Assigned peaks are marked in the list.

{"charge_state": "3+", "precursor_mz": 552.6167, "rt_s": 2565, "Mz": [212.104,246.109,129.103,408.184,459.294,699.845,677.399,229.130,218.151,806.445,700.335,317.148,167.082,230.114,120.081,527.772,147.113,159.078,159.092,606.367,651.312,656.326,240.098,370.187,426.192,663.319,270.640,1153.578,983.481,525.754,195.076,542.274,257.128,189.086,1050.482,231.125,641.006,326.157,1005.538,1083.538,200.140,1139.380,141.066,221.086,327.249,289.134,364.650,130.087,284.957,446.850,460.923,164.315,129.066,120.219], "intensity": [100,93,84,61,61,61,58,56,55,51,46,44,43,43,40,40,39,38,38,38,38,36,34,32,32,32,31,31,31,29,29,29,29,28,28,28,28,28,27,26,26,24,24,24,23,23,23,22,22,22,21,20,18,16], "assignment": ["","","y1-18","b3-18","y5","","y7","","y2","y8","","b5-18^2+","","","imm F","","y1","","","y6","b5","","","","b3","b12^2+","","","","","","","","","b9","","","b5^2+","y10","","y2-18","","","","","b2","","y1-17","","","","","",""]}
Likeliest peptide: C(+57.02)KHPQAQEAFGALAK, probability 0.99
PTMs: carbamidomethylation on C1
Chemical formula: C72H114N22O21S
Precursor mass error: +2.0 ppm
Matched intensity: 39%
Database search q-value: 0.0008
Observed mass: 1654.828 Da

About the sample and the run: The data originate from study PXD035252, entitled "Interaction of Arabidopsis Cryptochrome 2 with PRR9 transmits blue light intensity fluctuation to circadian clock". The origin of the sample is Arabidopsis thaliana. Experimental condition: genotype: PRR9:PRR9-GFP transgenic; material: seedlings; treatment: blue light 40 µmol m-2 s-1; time: 5 h blue light from ZT0 (ZT5); medium: MS medium with 3% sucrose; extract: GFP-Trap immunoprecipitation of PRR9-GFP, on-bead trypsin digest. Peptides were produced with trypsin as the protease. Instrument: Orbitrap Fusion Lumos (fragmentation by HCD).